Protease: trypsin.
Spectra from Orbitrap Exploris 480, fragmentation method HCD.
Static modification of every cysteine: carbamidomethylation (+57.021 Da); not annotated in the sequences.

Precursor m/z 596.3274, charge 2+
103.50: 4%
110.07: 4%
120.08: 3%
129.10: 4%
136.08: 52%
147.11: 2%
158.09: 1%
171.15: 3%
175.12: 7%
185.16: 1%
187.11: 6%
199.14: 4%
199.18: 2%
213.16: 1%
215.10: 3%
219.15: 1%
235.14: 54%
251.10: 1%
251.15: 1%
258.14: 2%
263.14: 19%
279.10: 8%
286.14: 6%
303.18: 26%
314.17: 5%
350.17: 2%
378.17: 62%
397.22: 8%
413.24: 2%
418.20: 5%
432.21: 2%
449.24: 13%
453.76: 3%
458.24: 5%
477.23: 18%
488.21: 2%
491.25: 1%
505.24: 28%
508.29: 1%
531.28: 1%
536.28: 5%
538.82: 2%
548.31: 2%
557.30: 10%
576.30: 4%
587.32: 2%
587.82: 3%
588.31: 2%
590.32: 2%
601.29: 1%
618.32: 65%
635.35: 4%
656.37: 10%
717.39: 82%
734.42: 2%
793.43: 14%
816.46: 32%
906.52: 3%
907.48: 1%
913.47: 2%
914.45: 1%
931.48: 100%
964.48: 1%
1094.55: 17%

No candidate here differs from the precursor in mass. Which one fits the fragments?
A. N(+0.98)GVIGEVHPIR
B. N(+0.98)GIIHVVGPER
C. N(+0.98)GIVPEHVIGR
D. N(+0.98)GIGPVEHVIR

Which one? B, N(+0.98)GIIHVVGPER. Matching b and y ions: 2 for A, 13 for B, 5 for C and 5 for D.

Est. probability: 99%
What each peak is: y1 175.12; y4 458.24; y5 557.30; y6 656.37; y7 793.43; y7^2 397.22; y8 906.52; y8^2 453.76; y10^2 538.82; b3 286.14; b5 536.28; b6 635.35; b7 734.42; y1-NH3 158.09; b6-NH3 618.32; b7-NH3 717.39; a3 258.14; a5 508.29; precursor-H2O^2 587.32; precursor-NH3^2 587.82; Imm-H 110.07